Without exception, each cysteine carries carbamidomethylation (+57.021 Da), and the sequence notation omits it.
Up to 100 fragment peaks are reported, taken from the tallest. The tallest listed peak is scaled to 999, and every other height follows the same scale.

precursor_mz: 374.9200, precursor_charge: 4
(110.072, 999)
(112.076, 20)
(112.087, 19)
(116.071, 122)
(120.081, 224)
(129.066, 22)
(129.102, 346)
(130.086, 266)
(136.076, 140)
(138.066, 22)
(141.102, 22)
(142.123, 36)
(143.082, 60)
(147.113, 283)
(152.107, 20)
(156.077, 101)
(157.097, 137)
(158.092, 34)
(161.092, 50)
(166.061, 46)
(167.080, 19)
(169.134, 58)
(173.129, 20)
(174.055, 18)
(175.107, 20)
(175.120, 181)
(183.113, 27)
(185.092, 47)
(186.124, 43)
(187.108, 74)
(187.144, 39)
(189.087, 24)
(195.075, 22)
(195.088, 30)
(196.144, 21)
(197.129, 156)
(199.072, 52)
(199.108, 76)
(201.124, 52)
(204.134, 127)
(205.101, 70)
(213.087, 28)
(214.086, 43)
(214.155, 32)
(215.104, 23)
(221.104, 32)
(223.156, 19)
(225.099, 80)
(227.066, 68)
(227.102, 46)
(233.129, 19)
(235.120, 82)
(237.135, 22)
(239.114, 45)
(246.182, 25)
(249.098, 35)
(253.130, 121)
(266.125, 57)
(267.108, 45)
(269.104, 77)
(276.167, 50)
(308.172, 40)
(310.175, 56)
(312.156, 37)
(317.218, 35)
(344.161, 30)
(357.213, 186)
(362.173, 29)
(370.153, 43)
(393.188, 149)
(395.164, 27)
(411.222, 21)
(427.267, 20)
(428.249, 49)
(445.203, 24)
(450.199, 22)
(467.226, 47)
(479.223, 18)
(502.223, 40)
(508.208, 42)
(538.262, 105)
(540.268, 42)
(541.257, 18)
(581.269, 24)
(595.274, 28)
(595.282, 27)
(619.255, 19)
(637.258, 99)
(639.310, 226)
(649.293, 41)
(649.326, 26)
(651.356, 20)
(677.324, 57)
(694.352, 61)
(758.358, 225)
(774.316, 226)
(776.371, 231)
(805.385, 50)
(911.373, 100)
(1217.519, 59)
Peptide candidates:
1) VPEM[+15.9949]LHHEDW[+31.9898]R (probable, 90%)
Mass error: -0.3 ppm
Explained intensity: 27%
Backbone bonds with an ion: 7 of 10
Protein match: Importin-5 (LOC118262844, A0A2H1V8C6)
Neutral mass: 1495.651 Da
Order not shown by the fragments: V1-P2, E3-L5
Ions assigned:
m/z 110.072: immonium H
m/z 112.087: immonium R-NH3
m/z 158.092: y1-NH3
m/z 169.134: a2
m/z 175.120: y1
m/z 197.129: b2
m/z 393.188: y2
m/z 508.208: y3
m/z 637.258: y4
m/z 774.316: y5
m/z 911.373: y6

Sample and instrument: The study's record names Spodoptera frugiperda and Trichoplusia ni. Sample conditions: strain: Sf21; material: cells; extract: tryptic peptides, high pH reversed-phase prefractionated; method: MaxQuant Andromeda peak list, HCD FTMS. Digestion protease: trypsin. Fragments with a clear isotope pattern were recalculated as singly charged ions.